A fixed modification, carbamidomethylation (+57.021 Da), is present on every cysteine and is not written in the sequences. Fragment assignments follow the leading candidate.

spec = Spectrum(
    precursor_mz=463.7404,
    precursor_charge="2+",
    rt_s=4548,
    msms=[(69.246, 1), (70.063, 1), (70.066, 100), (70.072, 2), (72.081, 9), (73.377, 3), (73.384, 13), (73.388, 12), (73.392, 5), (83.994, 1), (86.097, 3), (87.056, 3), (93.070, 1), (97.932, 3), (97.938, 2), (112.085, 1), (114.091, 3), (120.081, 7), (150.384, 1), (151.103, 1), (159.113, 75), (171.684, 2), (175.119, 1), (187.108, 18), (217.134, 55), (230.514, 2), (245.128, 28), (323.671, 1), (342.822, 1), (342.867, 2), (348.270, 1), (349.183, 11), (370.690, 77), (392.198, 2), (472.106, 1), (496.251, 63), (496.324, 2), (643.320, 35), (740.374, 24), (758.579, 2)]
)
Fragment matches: imm. P 70.066; imm. V 72.081; imm. R-NH3 112.085; imm. F 120.081; a2+ 159.113; y1+ 175.119; b2+ 187.108; int PF-CO 217.134; int PF 245.128; y3+ 349.183; y6++ 370.690; int PFF 392.198; y4+ 496.251; y5+ 643.320; y6+ 740.374
Hits:
#1 SVPFFSSR - very high, 99%
Formula: C43H63N11O12 | Calculated monoisotopic mass: 925.4658 Da | Cleavages seen: 5 of 7 | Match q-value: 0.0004 | Measured neutral mass: 925.466 Da | Stretches of unproven order: S1-V2

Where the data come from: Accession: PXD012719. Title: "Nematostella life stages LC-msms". The origin of the sample is Nematostella vectensis. Digest: trypsin. MS/MS on Q Exactive, fragmentation by HCD.